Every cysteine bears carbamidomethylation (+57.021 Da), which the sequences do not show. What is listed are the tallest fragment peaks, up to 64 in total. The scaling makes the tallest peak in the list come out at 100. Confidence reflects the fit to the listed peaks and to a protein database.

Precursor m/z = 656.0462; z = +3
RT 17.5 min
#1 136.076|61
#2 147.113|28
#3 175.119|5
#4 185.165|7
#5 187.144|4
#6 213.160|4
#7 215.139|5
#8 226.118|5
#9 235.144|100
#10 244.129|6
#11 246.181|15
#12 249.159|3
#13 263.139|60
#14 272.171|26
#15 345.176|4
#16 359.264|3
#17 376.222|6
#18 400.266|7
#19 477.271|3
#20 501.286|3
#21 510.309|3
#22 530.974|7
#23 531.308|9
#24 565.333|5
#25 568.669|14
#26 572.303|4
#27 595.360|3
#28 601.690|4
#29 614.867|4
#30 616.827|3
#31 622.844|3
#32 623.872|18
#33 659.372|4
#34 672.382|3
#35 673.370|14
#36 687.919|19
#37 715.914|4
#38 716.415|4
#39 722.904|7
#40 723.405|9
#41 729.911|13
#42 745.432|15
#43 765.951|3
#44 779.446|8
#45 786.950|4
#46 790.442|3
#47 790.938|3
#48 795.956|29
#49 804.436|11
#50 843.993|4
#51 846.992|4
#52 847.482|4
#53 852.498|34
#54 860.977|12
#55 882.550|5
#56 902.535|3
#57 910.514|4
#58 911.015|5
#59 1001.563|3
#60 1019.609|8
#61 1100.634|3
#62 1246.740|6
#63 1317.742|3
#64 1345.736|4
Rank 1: YVITDKGGIHARPAGALVK
Reliability: near certain, 99%
Modified residues: none
Elemental formula: C89H148N26O24
Error: +0.4 ppm
Explained intensity: 77%
Bond coverage: 12 of 18
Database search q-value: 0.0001
Interpreted peaks:
ion	m/z
a2	235.144
Y immonium	136.076
b2	263.139
y17²⁺	852.498
y16²⁺	795.956
y1	147.113
y14²⁺	687.919
y13²⁺	623.872
y2	246.181
y15²⁺	745.432
y17³⁺	568.669
b17²⁺	860.977
b16²⁺	804.436
y16³⁺ iso1	531.308
y10	1019.609
y16³⁺	530.974
int VI-CO	185.165
y13	1246.740
b3	376.222
int DK	244.129
int IT	215.139
b18²⁺ iso1	911.015
int PAG	226.118
y9	882.550
int IT-CO	187.144
y17-NH3²⁺	843.993
y18³⁺	601.690
int TDK	345.176
b18²⁺	910.514
int VI	213.160
y16-H2O²⁺	786.950
y3	359.264
y12²⁺	595.360
b4	477.271
y10²⁺	510.309

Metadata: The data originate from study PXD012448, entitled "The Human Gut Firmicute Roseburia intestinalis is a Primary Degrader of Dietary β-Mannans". The sample was sourced from Roseburia intestinalis L1-82. Sample conditions: strain: L1-82; genome: PRJNA30005; medium: YCFA with 0.5% glucose; time: mid-exponential phase. The proteins had been digested by trypsin. Spectra from Q Exactive, fragmentation method HCD.